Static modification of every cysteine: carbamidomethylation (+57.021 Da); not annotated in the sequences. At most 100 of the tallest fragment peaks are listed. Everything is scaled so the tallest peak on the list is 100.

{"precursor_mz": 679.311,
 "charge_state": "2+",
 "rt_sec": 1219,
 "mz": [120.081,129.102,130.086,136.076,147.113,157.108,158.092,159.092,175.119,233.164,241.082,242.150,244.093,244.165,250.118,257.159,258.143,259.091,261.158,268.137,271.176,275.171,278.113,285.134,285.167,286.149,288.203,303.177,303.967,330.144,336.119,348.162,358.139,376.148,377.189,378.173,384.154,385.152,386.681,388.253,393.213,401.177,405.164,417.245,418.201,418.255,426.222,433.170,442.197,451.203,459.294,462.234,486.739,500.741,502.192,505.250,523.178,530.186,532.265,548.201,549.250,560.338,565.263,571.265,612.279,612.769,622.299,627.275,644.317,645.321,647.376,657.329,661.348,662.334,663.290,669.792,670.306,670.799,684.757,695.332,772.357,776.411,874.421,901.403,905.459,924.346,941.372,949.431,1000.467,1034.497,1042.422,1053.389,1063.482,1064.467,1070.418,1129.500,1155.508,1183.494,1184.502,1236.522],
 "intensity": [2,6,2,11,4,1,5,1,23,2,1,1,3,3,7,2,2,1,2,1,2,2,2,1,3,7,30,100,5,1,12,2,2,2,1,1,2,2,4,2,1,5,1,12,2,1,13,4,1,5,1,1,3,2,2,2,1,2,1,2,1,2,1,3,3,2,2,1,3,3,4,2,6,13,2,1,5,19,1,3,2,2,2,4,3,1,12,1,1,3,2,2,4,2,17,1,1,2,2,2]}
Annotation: imm. Y 136.076, y1-H2O 157.108, y1-NH3 158.092, y1 175.119, a2 250.118, y2-NH3 271.176, b2 278.113, y2 288.203, b6-NH3 2+ 405.164, y3 417.245, y6 2+ 426.222, b5 663.290, precursor-H2O 2+ 670.306, precursor-NH3 2+ 670.799, y5 695.332, b7-NH3 924.346, b7 941.372, y7-NH3 949.431, a8 1042.422, b8-NH3 1053.389, y8-NH3 1063.482, b8 1070.418, a9 1155.508, b9 1183.494, b9 isotope 1184.502
Matches:
#1 NYNDRYDEIR - 99%
Modified residues: none; Monoisotopic mass: 1356.6058 Da; Matched intensity: 39%; Bonds covered: 6 of 9; Precursor neutral mass: 1356.607 Da; Cleavage: one end was not made by the enzyme; Order not shown by the fragments: N1-Y2, N3-D4, Y6-D7

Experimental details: Sample species: Homo sapiens. Recorded for this sample: run type: blank. The enzyme used for digestion was trypsin. The measurements used Q Exactive HF as the mass spectrometer and HCD for fragmentation.